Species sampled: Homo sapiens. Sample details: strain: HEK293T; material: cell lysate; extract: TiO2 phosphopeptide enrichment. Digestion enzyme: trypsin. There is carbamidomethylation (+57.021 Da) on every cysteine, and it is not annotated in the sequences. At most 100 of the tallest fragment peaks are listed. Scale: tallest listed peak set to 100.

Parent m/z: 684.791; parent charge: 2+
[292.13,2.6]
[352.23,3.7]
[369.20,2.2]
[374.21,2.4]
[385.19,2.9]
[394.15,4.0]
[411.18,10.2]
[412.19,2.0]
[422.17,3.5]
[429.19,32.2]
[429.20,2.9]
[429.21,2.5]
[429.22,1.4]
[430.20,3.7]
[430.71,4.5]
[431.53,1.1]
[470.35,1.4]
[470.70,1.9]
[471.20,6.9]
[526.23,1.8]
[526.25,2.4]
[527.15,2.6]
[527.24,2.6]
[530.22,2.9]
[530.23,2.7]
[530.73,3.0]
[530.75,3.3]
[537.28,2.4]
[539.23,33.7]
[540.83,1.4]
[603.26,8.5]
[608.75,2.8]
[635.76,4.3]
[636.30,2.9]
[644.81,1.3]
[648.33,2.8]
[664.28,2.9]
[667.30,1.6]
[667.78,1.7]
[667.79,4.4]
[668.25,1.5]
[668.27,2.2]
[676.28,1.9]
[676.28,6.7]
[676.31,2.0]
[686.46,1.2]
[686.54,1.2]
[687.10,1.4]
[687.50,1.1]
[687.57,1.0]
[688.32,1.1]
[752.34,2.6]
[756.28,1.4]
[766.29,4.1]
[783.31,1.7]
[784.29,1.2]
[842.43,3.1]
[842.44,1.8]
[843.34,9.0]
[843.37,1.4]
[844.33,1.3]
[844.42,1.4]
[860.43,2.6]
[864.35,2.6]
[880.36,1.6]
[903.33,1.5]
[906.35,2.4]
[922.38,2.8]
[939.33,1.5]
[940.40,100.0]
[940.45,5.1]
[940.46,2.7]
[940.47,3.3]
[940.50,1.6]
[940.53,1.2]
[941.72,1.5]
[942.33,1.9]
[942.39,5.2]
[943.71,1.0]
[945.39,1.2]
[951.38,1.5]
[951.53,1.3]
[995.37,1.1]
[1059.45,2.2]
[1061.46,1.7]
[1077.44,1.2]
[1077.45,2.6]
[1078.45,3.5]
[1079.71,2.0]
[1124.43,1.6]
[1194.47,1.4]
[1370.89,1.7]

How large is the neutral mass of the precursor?
Taking the proton mass 1.00728 off the m/z and then multiplying by 2 gives 1367.567 Da.

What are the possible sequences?
YQHPPEY(+79.97)GAAR
Confidence: 0.99

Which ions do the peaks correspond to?
y4 at 374.21; y7 at 843.34; y7++ at 422.17; y8 at 940.40; y8++ at 470.70; y9 at 1077.45; y9++ at 539.23; y10++ at 603.26; b2 at 292.13; b3 at 429.19; b4 at 526.25; b6 at 752.34; b7 at 995.37; b10 at 1194.47; y8-H2O at 922.38; y9-H2O at 1059.45; y9-H2O++ at 530.23; b3-H2O at 411.18; parent-NH3++ at 676.28; y9-H2O++ isotope at 530.73

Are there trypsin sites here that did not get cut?
None.

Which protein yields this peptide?
Angiomotin (AMOT, Q4VCS5), residues 281 to 291.